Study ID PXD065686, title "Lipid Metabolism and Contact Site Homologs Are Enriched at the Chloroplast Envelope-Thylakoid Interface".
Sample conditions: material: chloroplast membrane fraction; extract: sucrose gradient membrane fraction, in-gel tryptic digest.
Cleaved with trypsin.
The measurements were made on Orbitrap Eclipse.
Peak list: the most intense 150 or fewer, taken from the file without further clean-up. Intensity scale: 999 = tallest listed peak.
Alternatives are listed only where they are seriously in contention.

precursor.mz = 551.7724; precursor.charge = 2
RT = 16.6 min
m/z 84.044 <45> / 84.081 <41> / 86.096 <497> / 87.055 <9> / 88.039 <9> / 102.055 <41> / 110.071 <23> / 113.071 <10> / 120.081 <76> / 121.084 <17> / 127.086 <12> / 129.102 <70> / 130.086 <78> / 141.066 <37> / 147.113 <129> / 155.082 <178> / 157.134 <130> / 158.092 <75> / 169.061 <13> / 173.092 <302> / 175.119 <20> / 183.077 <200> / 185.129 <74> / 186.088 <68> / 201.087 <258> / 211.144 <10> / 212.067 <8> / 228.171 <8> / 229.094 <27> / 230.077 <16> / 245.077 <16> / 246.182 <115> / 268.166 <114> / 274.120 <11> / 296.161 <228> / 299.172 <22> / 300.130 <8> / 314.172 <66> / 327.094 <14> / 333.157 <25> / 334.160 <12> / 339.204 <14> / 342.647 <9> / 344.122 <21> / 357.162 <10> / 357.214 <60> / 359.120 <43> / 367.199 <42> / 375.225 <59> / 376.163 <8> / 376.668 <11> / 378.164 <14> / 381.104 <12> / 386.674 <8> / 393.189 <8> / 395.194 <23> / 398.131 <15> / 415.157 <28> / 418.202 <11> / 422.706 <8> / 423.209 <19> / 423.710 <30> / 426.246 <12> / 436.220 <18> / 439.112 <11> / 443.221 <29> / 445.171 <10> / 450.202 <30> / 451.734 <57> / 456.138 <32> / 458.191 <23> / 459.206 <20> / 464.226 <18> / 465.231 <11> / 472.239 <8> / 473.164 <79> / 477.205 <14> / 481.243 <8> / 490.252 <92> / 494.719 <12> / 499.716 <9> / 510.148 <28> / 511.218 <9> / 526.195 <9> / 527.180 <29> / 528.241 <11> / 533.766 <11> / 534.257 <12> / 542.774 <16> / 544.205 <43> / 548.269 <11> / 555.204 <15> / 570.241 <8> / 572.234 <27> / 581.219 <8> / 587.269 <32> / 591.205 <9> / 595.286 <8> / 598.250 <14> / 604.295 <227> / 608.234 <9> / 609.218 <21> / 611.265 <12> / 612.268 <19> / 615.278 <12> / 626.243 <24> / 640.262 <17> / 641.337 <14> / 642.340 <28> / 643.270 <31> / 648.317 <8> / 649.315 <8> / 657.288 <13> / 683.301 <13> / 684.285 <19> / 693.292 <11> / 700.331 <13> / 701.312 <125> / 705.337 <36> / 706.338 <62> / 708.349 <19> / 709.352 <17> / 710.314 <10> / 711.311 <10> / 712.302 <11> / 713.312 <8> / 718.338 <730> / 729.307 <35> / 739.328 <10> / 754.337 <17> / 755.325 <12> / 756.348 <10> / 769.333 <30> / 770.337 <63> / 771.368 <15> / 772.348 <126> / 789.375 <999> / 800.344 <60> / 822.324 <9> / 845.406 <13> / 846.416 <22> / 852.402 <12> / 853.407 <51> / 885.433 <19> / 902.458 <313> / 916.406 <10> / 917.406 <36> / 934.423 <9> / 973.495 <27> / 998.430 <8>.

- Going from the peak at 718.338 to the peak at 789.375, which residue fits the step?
  The gap amounts to 71.037; the matching residue is alanine (A) at residue mass 71.037.

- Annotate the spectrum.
    84.044 E-H2O immonium
  84.081 K-NH3 immonium
  86.096 L/I immonium
  87.055 N immonium
  88.039 D immonium
  102.055 a1
  129.102 y1-H2O
  130.086 y1-NH3
  147.113 y1
  157.134 int. AL-CO
  158.092 int. AN-CO
  173.092 a2
  183.077 b2-H2O
  185.129 int. AL
  186.088 int. AN
  201.087 b2
  228.171 y2-H2O
  229.094 int. NN
  230.077 int. ND
  245.077 int. DE
  246.182 y2
  296.161 b3-H2O
  299.172 int. LAN
  300.130 int. ANN
  314.172 b3
  344.122 int. NND
  357.214 y3-H2O
  359.120 int. NDE
  367.199 b4-H2O
  375.225 y3
  386.674 y7-NH3(2+)
  395.194 y7(2+)
  415.157 int. ANND
  443.221 y8-NH3(2+)
  451.734 y8(2+)
  458.191 int. NDEV
  472.239 y4-H2O
  473.164 int. NNDE
  481.243 b5-H2O
  490.252 y4
  542.774 prec-H2O(2+)
  587.269 y5-NH3
  595.286 b6-H2O
  604.295 y5
  700.331 y6-H2O
  701.312 y6-NH3
  710.314 b7-H2O
  718.338 y6
  771.368 y7-H2O
  772.348 y7-NH3
  789.375 y7
  885.433 y8-NH3
  902.458 y8
  973.495 y9

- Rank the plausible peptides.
  EALANNDEVK (0.99)

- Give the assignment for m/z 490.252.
  Identity of m/z 490.252: y4 - the last 4 residues (DEVK), charge 1+.